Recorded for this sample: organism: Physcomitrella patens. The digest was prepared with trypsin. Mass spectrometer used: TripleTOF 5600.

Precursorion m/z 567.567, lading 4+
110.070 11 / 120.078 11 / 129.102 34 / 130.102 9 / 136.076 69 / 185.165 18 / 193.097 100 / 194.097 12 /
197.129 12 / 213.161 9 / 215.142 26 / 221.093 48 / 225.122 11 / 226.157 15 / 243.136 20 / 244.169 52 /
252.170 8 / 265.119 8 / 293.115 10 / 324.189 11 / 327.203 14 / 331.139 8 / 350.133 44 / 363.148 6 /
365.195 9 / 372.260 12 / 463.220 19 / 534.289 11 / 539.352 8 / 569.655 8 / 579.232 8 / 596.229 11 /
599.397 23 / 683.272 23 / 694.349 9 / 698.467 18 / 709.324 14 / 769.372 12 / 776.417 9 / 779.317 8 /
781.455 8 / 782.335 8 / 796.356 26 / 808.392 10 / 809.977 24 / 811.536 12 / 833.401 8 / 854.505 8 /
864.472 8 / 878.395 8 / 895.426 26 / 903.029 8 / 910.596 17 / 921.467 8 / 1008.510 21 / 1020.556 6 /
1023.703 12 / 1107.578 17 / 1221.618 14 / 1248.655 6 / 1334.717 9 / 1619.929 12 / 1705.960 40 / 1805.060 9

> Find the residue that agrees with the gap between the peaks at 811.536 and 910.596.
A difference of 99.060 is observed; it matches valine (V), residue mass 99.068.

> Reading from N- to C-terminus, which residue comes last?
K = lysine.

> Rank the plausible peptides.
GYELVSGGTENHLVLVNLKPK
Conf.: near certain

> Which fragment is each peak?
110.070	immonium H
129.102	y1-H2O
136.076	immonium Y
185.165	int(LV-CO)
193.097	a2
213.161	int(LV)
221.093	b2
225.122	int(EL-H2O)
226.157	y2-H2O
243.136	int(EL)
244.169	y2
265.119	int(YE-CO)
293.115	int(YE)
327.203	int(LVN)
350.133	b3
365.195	int(NHL)
372.260	y3
463.220	b4
599.397	y5
698.467	y6
781.455	y14²⁺
809.977	y15²⁺
811.536	y7
903.029	y17²⁺
910.596	y8
1023.703	y9
1705.960	y16
1805.060	y17

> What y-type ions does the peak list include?
y2, y3, y5, y6, y7, y8, y9, y14, y15, y16 and y17.

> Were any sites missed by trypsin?
None present.

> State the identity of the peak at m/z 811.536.
m/z 811.536: y7, the last 7 residues (LVNLKPK), charge 1+.

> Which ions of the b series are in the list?
b2, b3 and b4.